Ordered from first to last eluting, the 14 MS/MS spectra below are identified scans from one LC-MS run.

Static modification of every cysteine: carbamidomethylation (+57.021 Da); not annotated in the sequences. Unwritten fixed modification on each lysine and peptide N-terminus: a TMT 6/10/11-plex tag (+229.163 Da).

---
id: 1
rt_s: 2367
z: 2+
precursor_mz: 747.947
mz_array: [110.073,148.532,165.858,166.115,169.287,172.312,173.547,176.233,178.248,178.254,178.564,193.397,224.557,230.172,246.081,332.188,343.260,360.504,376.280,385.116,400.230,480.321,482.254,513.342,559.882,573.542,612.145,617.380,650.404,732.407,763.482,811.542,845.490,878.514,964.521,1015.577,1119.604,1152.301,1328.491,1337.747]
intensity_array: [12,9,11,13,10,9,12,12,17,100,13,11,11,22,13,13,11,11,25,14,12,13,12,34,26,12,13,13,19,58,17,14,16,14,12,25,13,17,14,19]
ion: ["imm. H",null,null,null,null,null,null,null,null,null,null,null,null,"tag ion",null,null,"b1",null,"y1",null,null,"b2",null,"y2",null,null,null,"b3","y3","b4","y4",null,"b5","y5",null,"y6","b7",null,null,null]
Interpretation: LHHDIHHK (confidence 0.99)
Intensity explained: 40%
Bond coverage: 7 of 7
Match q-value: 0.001
Precursor neutral mass: 1493.879 Da

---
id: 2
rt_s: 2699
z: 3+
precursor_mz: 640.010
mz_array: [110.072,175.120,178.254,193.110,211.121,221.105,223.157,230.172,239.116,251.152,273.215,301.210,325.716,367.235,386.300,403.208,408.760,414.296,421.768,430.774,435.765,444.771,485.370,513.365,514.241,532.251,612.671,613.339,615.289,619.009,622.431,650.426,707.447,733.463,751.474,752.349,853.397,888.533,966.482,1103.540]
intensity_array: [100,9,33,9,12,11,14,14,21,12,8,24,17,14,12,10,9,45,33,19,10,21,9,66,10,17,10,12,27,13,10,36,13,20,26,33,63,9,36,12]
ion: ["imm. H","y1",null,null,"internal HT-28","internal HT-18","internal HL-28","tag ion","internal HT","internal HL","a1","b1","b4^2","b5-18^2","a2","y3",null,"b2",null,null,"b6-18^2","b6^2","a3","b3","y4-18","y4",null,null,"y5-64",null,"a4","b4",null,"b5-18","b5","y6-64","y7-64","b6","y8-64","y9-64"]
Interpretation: AIVHTHLTHM[+15.9949]ENNR (confidence 0.99)
Intensity explained: 83%
Bond coverage: 9 of 13
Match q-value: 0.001
Precursor neutral mass: 1917.008 Da

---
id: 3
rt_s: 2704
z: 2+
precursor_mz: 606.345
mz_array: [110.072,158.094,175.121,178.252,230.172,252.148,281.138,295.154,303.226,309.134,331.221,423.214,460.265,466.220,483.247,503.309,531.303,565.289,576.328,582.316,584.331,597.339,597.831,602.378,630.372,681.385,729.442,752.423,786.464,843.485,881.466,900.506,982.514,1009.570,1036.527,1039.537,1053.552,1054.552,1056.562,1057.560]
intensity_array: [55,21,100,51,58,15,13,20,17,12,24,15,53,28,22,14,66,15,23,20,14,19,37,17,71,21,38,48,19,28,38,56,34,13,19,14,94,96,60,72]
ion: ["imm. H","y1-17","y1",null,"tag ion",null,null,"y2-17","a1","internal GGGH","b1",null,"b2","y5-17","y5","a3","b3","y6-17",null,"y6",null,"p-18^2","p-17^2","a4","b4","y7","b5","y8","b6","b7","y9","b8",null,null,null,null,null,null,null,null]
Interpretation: TEAVVGGGHR (confidence 0.99)
Intensity explained: 63%
Bond coverage: 9 of 9
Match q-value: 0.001
Precursor neutral mass: 1210.675 Da

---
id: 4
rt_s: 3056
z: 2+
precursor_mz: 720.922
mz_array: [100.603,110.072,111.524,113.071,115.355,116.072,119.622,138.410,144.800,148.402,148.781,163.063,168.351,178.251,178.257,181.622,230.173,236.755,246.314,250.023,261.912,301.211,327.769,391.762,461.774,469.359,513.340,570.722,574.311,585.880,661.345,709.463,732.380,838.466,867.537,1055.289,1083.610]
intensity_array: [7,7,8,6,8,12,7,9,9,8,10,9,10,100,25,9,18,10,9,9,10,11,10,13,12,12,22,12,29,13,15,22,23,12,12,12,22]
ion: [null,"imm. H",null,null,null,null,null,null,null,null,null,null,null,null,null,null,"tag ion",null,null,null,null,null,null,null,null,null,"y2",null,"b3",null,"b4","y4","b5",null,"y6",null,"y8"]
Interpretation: QTDSAPVHK (confidence 0.95)
Intensity explained: 31%
Bond coverage: 5 of 8
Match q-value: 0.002
Precursor neutral mass: 1439.829 Da

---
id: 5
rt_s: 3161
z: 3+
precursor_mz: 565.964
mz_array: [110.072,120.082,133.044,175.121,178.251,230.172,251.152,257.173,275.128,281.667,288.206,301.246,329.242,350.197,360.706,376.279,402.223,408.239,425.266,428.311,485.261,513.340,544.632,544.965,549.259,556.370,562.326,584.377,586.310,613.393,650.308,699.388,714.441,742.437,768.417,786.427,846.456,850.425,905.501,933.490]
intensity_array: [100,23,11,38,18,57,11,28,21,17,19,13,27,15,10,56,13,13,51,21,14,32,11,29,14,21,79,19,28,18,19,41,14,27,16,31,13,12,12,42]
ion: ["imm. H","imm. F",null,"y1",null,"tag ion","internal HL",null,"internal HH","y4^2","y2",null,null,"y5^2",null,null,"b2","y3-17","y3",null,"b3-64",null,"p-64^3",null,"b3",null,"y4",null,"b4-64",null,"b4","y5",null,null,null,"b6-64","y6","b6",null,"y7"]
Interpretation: DGM[+15.9949]TLSFHHHLR (confidence 0.99)
Intensity explained: 65%
Bond coverage: 10 of 11
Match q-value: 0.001
Precursor neutral mass: 1694.870 Da

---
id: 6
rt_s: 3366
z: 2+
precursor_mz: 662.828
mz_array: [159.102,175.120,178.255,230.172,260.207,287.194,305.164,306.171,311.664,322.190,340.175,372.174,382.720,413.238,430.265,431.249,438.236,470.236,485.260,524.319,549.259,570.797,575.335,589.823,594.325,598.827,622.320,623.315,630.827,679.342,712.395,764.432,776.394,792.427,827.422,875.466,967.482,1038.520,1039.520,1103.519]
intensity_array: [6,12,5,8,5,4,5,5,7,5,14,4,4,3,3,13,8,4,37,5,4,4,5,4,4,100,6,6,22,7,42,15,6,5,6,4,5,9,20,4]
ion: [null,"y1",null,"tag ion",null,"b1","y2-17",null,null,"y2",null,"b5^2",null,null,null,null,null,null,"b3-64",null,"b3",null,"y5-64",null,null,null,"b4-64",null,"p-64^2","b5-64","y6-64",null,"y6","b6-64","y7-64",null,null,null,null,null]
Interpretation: GM[+15.9949]DHGIM[+15.9949]FR (confidence 0.90)
Intensity explained: 41%
Bond coverage: 5 of 8
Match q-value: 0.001
Precursor neutral mass: 1323.641 Da

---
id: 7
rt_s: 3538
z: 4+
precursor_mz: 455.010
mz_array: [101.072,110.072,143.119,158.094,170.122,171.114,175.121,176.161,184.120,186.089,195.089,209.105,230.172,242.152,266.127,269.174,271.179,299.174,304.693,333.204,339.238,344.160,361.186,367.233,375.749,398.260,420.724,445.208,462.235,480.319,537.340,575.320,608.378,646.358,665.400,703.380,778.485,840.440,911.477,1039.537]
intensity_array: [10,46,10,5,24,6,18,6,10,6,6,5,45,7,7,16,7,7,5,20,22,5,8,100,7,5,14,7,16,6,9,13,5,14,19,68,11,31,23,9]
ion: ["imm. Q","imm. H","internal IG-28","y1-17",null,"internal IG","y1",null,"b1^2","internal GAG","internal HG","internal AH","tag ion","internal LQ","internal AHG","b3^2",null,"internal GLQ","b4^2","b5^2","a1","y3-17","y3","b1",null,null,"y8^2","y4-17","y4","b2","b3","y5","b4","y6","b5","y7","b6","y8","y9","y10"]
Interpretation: HIGAGLQAHGAITGER (confidence 0.99)
Intensity explained: 93%
Bond coverage: 14 of 15
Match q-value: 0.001
Precursor neutral mass: 1816.011 Da

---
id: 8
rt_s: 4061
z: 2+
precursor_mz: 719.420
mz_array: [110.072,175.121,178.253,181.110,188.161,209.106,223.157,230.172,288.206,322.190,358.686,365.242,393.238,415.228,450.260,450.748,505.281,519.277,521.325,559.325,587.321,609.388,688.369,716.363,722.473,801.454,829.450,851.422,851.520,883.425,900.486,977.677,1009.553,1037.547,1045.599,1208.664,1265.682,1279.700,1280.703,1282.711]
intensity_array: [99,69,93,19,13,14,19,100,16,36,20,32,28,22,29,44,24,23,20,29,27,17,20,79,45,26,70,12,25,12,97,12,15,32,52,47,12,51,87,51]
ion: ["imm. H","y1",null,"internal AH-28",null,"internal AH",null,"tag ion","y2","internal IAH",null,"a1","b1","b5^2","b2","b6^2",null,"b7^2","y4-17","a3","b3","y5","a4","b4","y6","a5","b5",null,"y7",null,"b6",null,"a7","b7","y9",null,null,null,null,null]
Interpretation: YGHEIAHILR (confidence 0.99)
Intensity explained: 70%
Bond coverage: 9 of 9
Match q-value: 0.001
Precursor neutral mass: 1436.825 Da

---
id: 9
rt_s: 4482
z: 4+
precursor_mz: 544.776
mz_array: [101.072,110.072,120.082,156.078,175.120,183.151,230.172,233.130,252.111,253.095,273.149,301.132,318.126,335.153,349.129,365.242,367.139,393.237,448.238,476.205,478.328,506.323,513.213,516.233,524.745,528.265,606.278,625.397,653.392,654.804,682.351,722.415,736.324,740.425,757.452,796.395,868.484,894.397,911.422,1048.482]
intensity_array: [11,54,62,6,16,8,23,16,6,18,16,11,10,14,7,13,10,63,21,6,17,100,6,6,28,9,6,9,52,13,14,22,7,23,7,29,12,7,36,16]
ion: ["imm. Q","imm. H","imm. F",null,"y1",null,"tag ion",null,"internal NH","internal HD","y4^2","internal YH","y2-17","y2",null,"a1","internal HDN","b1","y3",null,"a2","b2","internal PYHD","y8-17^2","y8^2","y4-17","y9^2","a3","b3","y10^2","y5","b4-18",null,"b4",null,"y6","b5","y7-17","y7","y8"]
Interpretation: YLFSQPYHDNHPLCR (confidence 0.99)
Intensity explained: 93%
Bond coverage: 14 of 14
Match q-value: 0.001
Precursor neutral mass: 2175.075 Da

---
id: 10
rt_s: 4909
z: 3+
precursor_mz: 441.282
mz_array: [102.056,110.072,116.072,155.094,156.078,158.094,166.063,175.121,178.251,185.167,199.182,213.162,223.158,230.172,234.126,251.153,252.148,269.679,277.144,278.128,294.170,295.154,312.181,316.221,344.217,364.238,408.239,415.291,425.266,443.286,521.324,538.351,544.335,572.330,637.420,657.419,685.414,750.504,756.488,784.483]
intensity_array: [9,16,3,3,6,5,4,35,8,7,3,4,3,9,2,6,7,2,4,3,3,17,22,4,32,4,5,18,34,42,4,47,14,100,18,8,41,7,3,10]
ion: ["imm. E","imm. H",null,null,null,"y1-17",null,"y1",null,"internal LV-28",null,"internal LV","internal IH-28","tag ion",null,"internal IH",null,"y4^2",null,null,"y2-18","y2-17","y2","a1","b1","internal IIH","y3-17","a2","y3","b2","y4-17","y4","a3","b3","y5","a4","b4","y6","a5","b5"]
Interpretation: NVELVIIHR (confidence 0.99)
Intensity explained: 92%
Bond coverage: 8 of 8
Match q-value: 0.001
Precursor neutral mass: 1320.824 Da

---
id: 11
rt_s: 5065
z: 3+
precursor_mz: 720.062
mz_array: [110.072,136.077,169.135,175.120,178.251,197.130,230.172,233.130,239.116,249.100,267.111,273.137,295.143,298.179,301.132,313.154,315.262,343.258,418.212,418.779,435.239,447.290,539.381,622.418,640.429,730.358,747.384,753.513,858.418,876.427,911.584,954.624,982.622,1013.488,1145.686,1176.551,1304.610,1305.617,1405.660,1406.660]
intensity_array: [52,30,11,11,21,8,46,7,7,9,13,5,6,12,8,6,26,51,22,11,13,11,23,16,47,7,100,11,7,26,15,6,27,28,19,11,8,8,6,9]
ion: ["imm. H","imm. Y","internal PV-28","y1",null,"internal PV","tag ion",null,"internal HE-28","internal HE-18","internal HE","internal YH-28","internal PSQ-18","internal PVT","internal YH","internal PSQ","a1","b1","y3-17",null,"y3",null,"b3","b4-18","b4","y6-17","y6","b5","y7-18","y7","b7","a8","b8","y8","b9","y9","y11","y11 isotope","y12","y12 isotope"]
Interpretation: IPVTITGAYHEPSQPYR (confidence 0.99)
Intensity explained: 93%
Bond coverage: 12 of 16
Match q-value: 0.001
Precursor neutral mass: 2157.164 Da

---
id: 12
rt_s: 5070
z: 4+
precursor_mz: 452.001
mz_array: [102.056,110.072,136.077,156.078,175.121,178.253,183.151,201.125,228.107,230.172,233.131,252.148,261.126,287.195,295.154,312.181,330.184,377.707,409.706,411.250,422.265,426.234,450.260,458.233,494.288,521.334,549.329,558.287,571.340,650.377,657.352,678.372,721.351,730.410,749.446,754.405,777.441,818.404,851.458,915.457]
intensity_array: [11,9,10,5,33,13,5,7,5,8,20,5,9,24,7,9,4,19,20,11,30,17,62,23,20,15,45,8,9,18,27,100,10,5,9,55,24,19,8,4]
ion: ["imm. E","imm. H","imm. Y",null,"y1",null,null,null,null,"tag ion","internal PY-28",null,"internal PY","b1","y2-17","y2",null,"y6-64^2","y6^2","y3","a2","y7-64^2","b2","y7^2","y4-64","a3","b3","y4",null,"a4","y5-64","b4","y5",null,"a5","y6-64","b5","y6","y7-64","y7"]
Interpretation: GYVEVLPPYM[+15.9949]VHR (confidence 0.99)
Intensity explained: 92%
Bond coverage: 12 of 12
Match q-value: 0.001
Precursor neutral mass: 1803.975 Da

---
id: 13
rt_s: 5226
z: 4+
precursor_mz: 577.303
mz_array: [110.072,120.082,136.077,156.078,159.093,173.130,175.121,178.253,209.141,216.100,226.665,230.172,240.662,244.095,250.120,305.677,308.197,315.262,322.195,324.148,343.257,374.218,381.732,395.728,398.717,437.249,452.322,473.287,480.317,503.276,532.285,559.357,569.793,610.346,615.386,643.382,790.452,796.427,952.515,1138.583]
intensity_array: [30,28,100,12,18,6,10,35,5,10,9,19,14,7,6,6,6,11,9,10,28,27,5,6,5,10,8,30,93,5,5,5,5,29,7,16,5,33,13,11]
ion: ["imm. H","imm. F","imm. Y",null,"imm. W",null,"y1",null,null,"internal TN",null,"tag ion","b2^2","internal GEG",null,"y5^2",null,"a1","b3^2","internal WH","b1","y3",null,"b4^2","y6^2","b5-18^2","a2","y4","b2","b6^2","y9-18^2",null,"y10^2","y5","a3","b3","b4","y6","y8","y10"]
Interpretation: IHYFTNYGEGVWHVAQR (confidence 0.99)
Intensity explained: 87%
Bond coverage: 12 of 16
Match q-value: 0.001
Precursor neutral mass: 2305.183 Da

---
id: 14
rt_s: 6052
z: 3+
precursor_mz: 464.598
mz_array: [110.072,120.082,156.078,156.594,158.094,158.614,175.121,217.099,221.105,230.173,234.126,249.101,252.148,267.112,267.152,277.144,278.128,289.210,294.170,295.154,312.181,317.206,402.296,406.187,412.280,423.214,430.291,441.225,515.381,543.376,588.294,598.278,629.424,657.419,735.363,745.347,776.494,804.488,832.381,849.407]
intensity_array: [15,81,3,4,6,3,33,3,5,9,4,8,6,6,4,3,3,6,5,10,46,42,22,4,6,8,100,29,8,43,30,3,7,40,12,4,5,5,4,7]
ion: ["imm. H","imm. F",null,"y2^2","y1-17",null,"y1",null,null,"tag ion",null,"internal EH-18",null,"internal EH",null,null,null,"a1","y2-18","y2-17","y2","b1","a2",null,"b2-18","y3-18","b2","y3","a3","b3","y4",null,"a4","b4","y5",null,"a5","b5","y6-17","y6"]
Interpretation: SLLNFFEHR (confidence 0.99)
Intensity explained: 93%
Bond coverage: 8 of 8
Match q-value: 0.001
Precursor neutral mass: 1390.772 Da

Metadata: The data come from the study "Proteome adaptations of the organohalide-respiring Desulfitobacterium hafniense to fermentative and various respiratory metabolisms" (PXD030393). Taxonomy: Desulfitobacterium hafniense DCB-2. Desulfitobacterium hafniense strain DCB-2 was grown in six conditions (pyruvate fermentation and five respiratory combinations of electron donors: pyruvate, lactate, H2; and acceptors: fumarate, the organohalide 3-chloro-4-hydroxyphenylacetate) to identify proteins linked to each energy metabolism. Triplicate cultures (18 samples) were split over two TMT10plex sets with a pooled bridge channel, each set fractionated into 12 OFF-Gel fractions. The sample: strain: DCB-2; material: cells; extract: OFF-Gel peptide fraction; fraction: 10. The proteins underwent trypsin digestion. The peptide ions were fragmented by HCD; the mass spectrometer was Orbitrap Fusion Lumos.